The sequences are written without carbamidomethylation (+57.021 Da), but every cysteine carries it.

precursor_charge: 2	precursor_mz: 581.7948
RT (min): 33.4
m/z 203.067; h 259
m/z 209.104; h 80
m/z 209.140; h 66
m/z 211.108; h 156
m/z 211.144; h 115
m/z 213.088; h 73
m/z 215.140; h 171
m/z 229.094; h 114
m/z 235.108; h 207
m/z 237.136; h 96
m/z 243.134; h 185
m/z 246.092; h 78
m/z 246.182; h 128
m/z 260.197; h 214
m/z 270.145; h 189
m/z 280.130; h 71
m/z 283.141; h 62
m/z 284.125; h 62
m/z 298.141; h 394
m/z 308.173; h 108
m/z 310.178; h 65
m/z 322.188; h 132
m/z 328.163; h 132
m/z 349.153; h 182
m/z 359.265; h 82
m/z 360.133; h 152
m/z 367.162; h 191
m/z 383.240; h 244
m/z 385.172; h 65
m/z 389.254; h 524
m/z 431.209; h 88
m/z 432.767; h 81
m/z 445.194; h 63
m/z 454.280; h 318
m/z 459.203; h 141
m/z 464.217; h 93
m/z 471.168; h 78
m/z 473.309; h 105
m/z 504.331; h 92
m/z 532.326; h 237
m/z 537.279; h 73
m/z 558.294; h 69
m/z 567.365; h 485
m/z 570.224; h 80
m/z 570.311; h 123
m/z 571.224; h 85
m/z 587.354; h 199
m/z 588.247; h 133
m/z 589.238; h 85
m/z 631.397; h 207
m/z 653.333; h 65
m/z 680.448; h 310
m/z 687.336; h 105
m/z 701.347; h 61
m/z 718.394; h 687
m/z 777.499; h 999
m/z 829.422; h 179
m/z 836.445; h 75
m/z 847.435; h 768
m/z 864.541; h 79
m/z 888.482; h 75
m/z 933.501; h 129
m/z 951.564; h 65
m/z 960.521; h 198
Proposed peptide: DSLEMNNVIK (firm)
Mass error: +4.4 ppm
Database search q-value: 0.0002
Species: Galleria mellonella
Ion assignments: 847.435 = y7, 718.394 = y6, 298.141 = b3-H2O, 203.067 = b2, 260.197 = y2, 587.354 = y5, 960.521 = y8, 829.422 = y7-H2O, 360.133 = int MNN, 459.203 = int MNNV, 328.163 = int NNV, 473.309 = y4, 359.265 = y3, 445.194 = b4

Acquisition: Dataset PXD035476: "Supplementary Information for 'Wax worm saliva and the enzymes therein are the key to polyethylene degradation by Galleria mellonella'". In terms of species, the sample is from Galleria mellonella. Sample details: material: saliva; time: larva; medium: beeswax. The proteins underwent trypsin digestion. Instrument = Q Exactive HF.